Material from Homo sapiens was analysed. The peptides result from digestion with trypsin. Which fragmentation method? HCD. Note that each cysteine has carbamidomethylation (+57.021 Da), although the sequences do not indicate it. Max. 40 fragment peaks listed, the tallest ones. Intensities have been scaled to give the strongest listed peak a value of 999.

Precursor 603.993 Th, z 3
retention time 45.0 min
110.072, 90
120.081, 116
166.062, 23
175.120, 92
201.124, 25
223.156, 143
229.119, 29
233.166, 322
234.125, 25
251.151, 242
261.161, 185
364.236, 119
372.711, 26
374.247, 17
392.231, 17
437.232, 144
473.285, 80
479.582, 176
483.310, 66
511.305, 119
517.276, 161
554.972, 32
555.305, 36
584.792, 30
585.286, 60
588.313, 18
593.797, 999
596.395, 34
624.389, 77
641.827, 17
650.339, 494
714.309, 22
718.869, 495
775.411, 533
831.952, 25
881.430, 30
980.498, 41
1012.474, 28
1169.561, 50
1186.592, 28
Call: FILHIPSEERDNAIR
Posterior probability: 99%
Modified residues: none
Elemental formula: C80H128N24O24
Intensity explained: 96%
Cleavages seen: 10 of 14
From protein: m7GpppN-mRNA hydrolase (DCP2, Q8IU60)
Residues: 20-34
Organism: Homo sapiens
Measured neutral mass: 1808.957 Da
Order not fixed by the main ion series: P6-E8, N12-I14
Marked peaks: 593.797 y_10^2, 775.411 y_13^2, 718.869 y_12^2, 650.339 y_11^2, 233.166 a_2, 251.151 internal-LH, 261.161 b_2, 479.582 y_12^3, 517.276 y_13^3, 437.232 y_7^2, 223.156 internal-LH-CO, 511.305 b_4, 364.236 internal-ILH, 120.081 immonium F, 175.120 y_1, 110.072 immonium H, 473.285 y_4, 624.389 b_5, 483.310 a_4, 585.286 y_10-NH3^2, 1169.561 y_10-NH3, 555.305 y_14^3 isotope, 596.395 a_5, 554.972 y_14^3, 584.792 y_10-H2O^2, 1186.592 y_10, 372.711 y_6^2, 831.952 y_14^2, 714.309 internal-PSEERD, 588.313 y_5, 641.827 y_11-NH3^2, 374.247 b_3